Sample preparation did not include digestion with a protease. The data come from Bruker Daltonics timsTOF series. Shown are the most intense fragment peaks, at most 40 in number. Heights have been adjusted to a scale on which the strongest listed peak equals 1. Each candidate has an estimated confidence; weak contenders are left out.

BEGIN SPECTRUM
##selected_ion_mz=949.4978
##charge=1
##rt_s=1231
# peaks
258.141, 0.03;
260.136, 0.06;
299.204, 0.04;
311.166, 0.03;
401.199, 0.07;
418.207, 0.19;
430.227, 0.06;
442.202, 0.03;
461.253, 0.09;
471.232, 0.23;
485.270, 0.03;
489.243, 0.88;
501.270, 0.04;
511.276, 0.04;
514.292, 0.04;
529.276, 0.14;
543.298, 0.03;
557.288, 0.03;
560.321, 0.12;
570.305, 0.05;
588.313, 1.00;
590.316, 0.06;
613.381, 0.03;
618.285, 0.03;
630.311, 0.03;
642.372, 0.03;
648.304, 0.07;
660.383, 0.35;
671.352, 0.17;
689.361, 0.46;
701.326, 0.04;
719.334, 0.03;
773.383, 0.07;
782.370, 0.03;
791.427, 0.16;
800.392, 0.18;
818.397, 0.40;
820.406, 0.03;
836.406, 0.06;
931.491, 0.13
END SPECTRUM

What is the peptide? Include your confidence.
SAMKAVTEL [99%]

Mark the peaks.
461.253	y4
660.383	y6
791.427	y7
418.207	b4
489.243	b5
588.313	b6
689.361	b7
818.397	b8
514.292	y5-H2O
642.372	y6-H2O
471.232	b5-H2O
570.305	b6-H2O
671.352	b7-H2O
800.392	b8-H2O
560.321	a6
931.491	prec-H2O
260.136	int. MK
299.204	int. KAV
401.199	int. AVTE

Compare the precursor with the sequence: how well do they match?
Theoretical m/z 949.5023; mass error -4.7 ppm.